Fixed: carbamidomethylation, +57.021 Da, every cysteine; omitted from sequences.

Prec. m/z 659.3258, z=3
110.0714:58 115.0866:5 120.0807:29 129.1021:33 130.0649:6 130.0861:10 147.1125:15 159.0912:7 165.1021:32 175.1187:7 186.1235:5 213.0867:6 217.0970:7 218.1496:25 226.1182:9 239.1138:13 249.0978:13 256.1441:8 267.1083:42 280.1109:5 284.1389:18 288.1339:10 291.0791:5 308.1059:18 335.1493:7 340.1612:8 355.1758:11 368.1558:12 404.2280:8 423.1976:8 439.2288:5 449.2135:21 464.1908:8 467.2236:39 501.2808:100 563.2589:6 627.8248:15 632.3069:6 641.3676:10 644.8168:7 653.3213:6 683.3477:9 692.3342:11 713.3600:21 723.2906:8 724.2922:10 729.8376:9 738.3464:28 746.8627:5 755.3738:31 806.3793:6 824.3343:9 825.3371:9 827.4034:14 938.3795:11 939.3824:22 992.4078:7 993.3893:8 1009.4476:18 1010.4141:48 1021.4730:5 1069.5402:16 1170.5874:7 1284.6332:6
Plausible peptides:
* HQ[Deamidated]TVPQNTGGKNPDPWAK [98%]
Modified residues: deamidation on Q2; Monoisotopic mass: 1974.9548 Da; Matched intensity: 65%; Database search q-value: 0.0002; Source protein: Serotransferrin (TF, P02787); Organism: Homo sapiens
Ions assigned:
mz,ion
110.0714,imm(H)
129.1021,y1-H2O+
130.0861,y1-NH3+
147.1125,y1+
159.0912,imm(W)
186.1235,int. GK
213.0867,int. PD
218.1496,y2+
226.1182,int. PQ
239.1138,a2+
249.0978,b2-H2O+
256.1441,int. PW-CO
267.1083,b2+
284.1389,int. PW
340.1612,a3+
355.1758,int. PWA
368.1558,b3+
404.2280,y3+
439.2288,a4+
449.2135,b4-H2O+
467.2236,b4+
501.2808,y4+
632.3069,b12++
653.3213,precursor-H2O+++
692.3342,b6+
713.3600,y6+
729.8376,b14-NH3++
738.3464,b14++
746.8627,y14-NH3++
755.3738,y14++
806.3793,b7+
827.4034,y7+
1021.4730,b10+
1069.5402,y10+
1170.5874,y11+
1284.6332,y12+

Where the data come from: The sample derives from Homo sapiens. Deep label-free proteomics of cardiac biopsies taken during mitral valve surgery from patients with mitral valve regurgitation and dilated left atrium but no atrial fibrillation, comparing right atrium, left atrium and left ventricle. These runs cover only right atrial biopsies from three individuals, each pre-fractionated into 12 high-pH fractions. Conditions of this sample: material: right atrium biopsy; clinical group: mitral valve regurgitation; fraction: 11. Cleaved with trypsin. Instrument: Q Exactive (fragmentation by HCD).